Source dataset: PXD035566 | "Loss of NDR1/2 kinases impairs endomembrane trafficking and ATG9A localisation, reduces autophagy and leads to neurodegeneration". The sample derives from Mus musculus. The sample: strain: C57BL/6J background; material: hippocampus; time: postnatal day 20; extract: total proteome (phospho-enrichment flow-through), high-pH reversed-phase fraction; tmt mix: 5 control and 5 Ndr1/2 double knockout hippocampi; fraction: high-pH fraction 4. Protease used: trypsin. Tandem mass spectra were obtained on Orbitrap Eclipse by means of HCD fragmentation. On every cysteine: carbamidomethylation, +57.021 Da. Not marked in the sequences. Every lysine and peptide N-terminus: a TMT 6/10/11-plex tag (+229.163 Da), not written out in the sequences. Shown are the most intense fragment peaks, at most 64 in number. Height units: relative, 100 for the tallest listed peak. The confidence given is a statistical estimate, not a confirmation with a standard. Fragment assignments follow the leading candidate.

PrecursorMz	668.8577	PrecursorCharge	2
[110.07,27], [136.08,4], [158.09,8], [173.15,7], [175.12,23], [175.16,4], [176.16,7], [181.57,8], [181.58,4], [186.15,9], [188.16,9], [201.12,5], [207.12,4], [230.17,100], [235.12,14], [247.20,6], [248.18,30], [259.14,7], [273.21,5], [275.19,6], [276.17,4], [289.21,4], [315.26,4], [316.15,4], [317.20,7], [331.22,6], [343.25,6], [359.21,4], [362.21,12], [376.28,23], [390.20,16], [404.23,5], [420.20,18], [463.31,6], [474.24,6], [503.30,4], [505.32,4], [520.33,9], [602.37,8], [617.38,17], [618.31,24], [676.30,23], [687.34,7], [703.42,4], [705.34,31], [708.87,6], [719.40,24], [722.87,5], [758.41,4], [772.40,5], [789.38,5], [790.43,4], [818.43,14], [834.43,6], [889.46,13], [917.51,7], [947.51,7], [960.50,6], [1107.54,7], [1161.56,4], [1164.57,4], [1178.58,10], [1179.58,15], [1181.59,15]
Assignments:
175.12  y1 +R
276.17  y2 +T
719.40  y7
834.43  y8 +D
947.51  y9 +L
390.20  b1 +C
618.31  b3 +LD
705.34  b4 +S
818.43  b5 +I
889.46  b6 +A
960.50  b7 +A
158.09  y1-NH3
259.14  y2-NH3
687.34  b4-H2O
362.21  a1
790.43  a5
316.15  internal-LDS
230.17  tag ion
What it could be:
1. CLDSIAATTR | 99%
Calculated mass: 1335.7019 Da
From protein: Methyltransferase-like 26 (Mettl26, Q9DCS2)
Protein positions: 63-72
Protein's organism: Mus musculus